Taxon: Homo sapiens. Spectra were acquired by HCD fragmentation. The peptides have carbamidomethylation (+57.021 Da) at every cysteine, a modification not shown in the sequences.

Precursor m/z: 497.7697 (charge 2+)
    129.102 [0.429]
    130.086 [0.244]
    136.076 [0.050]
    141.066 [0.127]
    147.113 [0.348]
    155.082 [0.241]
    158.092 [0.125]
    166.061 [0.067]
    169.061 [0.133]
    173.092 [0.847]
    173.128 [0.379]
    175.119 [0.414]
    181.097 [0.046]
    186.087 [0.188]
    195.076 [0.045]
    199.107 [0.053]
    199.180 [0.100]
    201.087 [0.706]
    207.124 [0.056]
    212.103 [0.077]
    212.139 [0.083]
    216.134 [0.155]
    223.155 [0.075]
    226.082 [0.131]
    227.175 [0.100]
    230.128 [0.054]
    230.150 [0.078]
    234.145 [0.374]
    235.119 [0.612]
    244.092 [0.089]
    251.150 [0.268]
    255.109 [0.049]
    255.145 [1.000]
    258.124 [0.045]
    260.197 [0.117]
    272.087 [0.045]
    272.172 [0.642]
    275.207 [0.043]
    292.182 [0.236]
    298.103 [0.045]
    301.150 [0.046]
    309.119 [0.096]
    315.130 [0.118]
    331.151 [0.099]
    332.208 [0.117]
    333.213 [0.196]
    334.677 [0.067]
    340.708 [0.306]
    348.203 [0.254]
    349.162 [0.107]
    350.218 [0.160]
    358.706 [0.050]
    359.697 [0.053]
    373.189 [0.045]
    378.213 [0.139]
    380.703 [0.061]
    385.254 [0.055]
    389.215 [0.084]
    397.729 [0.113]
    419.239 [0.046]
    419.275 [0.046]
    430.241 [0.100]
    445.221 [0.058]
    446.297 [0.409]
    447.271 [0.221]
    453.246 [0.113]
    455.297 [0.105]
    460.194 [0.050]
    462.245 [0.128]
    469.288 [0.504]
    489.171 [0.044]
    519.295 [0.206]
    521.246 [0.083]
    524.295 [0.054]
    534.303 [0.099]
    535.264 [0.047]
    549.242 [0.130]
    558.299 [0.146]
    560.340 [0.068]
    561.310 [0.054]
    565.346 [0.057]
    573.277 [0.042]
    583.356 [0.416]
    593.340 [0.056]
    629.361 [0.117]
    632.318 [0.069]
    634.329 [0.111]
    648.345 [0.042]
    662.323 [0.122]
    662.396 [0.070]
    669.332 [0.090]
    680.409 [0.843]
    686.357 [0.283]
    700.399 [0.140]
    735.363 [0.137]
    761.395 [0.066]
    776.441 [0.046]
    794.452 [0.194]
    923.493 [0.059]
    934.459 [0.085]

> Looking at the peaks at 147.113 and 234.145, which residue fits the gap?
The peaks are 87.032 apart, matching serine (S) with residue mass 87.032.

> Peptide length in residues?
Peptide length = 9 residues.

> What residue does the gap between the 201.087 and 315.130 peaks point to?
Subtraction gives 114.043, which matches the residue mass of asparagine (N) (114.043).

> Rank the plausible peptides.
AENPHLVSK 99%

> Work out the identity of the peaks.
129.102: y1-18 | 130.086: y1-17 | 147.113: y1 | 173.092: a2 | 201.087: b2 | 216.134: y2-18 | 234.145: y2 | 292.182: y5^2 | 298.103: b3-17 | 315.130: b3 | 333.213: y3 | 340.708: y6^2 | 348.203: internal PHL | 349.162: internal NPH | 350.218: internal HLV | 389.215: y7-17^2 | 397.729: y7^2 | 446.297: y4 | 447.271: internal PHLV | 453.246: y8-18^2 | 462.245: internal NPHL | 521.246: a5 | 534.303: internal PHLVS | 549.242: b5 | 565.346: y5-18 | 583.356: y5 | 634.329: a6 | 662.323: b6 | 662.396: y6-18 | 680.409: y6 | 761.395: b7 | 776.441: y7-18 | 794.452: y7 | 923.493: y8

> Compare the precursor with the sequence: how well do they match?
The calculated m/z is 497.7694, so the error is +0.5 ppm.

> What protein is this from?
Carboxypeptidase A1 (CPA1, P15085), residues 137 to 145.

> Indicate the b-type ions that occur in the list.
b2, b3, b5, b6 and b7.